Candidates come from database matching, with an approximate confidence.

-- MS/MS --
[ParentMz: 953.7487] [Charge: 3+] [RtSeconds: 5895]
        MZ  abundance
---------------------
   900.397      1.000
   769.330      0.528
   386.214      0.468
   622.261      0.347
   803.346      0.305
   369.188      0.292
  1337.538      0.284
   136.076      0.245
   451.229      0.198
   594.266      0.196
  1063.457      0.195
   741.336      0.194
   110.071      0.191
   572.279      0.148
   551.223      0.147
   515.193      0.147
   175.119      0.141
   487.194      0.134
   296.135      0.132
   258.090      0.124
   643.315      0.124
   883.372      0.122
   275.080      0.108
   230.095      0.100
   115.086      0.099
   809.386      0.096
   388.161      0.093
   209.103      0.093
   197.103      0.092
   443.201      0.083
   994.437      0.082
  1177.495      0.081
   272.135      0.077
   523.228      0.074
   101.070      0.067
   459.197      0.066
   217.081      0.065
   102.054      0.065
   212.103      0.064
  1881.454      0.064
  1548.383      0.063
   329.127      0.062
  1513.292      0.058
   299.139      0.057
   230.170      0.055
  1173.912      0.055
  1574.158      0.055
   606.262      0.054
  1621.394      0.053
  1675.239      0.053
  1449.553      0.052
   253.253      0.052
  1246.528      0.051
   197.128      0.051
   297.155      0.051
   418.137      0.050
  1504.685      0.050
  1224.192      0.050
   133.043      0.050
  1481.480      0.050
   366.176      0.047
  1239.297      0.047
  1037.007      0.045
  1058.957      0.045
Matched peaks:
  175.119 y1
  386.214 y3
  572.279 y5
  643.315 y6
  803.346 y7
  900.397 y8
  1063.457 y9
  1177.495 y10
  1337.538 y11
  551.223 b4
  622.261 b5
  769.330 b6
  994.437 b8
  272.135 y2-NH3
  369.188 y3-NH3
  883.372 y8-NH3
  523.228 y9-H2O++
  1504.685 b13-H2O
  299.139 a2
  594.266 a5
  741.336 a6
  209.103 int HA
  212.103 int PN
  217.081 int SE
  230.095 int PC(+57.02)-CO
  258.090 int PC(+57.02)
  275.080 int C(+57.02)N
  296.135 int SHA
  297.155 int PQA
  329.127 int PC(+57.02)A
  388.161 int YSH
  418.137 int C(+57.02)AGE
  443.201 int SHAF
  459.197 int YSHA
  515.193 int PC(+57.02)AGE
  101.070 immonium Q
  102.054 immonium E
  110.071 immonium H
  133.043 immonium C(cam)
  136.076 immonium Y
Match: YYSHAFPQASELQC(+57.02)NYPC(+57.02)AGEPNR
ID confidence: confident, 99%
Alternative assignments: nothing close
Modifications: carbamidomethylation on C14 and carbamidomethylation on C18; Calculated mass: 2858.2177 Da; Cleavages seen: 13 of 23; Source protein: WSC domain-containing protein (MGAL_10B067460, A0A8B6EF31); Taxon: Mytilus galloprovincialis

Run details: The sample derives from Mytilus galloprovincialis. Mediterranean mussels were challenged with waterborne Vibrio splendidus for 24 hours and hemolymph proteomes were compared with unchallenged controls. Hemocytes and serum were analysed separately, each as a TMT 10-plex of 5 control and 5 infected pools, fractionated into 8 high-pH fractions. Sample details: run type: fraction series; material: hemocytes; tmt mix: 5 control and 5 Vibrio splendidus infected pools; fraction: high pH fraction 5. Digestion: trypsin. Note that the instrument was LTQ Orbitrap Elite.